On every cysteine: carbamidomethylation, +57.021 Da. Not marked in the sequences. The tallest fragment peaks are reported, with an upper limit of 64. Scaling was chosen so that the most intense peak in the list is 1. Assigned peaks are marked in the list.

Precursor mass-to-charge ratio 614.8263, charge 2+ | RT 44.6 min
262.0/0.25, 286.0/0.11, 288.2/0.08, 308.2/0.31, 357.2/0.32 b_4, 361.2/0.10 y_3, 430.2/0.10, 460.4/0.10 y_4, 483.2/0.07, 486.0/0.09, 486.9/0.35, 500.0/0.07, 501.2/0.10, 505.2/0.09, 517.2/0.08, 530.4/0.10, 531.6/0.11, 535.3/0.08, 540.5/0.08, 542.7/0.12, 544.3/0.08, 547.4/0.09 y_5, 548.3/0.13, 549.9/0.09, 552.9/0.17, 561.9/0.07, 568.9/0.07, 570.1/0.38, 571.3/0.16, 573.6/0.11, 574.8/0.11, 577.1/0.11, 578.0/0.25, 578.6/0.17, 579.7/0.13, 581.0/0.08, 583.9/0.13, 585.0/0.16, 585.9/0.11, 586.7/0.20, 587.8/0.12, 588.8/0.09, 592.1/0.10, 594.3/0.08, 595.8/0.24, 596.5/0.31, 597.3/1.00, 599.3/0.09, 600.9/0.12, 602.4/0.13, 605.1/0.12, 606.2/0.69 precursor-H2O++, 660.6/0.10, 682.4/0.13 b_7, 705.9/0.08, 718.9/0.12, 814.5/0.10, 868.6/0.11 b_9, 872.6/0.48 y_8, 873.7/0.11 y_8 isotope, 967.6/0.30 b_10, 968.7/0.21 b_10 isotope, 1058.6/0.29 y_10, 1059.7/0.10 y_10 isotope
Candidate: AVDAPDISVVKD
Posterior probability: 0.99
PTMs: none
Formula: C53H89N13O20
Theoretical neutral mass: 1227.6347 Da
Mass error: +2.7 ppm
Share of listed intensity explained: 28%
Backbone bonds with an ion: 6 of 11
Observed mass: 1227.638 Da
Order taken from the database: A1-V2, D3-A4, P5-I7, K11-D12

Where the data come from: Proteins were proteolysed with trypsin. Acquired on LTQ Orbitrap Elite. Fragments were measured at unit resolution, so match them within 0.5 m/z.